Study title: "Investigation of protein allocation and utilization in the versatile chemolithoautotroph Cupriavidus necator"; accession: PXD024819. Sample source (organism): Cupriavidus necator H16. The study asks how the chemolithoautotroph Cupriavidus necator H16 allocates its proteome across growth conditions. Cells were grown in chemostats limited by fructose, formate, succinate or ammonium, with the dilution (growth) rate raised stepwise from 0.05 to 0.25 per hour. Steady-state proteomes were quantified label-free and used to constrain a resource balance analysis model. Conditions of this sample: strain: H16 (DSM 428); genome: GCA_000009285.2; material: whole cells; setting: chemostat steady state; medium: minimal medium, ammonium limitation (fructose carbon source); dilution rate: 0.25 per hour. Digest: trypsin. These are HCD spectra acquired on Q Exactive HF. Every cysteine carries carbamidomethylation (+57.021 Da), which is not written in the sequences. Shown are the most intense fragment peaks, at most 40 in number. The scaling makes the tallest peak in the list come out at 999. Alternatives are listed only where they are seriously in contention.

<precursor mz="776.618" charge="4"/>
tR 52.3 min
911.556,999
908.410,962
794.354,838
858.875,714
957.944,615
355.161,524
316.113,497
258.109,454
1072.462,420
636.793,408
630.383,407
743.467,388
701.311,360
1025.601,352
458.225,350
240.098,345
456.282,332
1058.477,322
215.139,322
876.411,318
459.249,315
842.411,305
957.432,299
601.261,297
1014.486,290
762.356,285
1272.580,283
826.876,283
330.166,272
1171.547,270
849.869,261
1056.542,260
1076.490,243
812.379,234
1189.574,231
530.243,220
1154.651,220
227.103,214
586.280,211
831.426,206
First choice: SIEQPEQYTLVVEWETVDDHM(ox)VHFR, probability 99%
Modifications: oxidation on M21; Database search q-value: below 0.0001; Protein: Antibiotic biosynthesis monooxygenase (H16_B1121, Q0K262); Protein positions: 43-67; Protein's organism: Cupriavidus necator; Neutral mass: 3102.443 Da; Order taken from the database: S1-E3, P5-Q7, Y8-T9, T16-V17, H20-V22, H23-R25
Annotation: 215.14 (TL internal), 227.10 (PE internal), 240.10 (EQ-H2O internal), 258.11 (EQ internal), 330.17 (b_3), 355.16 (EQP internal), 458.23 (b_4), 459.25 (y_3), 636.79 (y_10^2), 701.31 (y_11^2), 762.36 (y_12-CH4SO^2), 794.35 (y_12^2), 812.38 (b_7), 826.88 (y_13-CH4SO^2), 842.41 (y_6), 849.87 (y_13-H2O^2), 858.88 (y_13^2), 876.41 (y_14-CH4SO^2), 908.41 (y_14^2), 957.43 (y_7), 957.94 (y_15^2), 1014.49 (y_16^2), 1058.48 (b_9-H2O), 1072.46 (y_8), 1076.49 (b_9), 1189.57 (b_10), 1272.58 (y_10)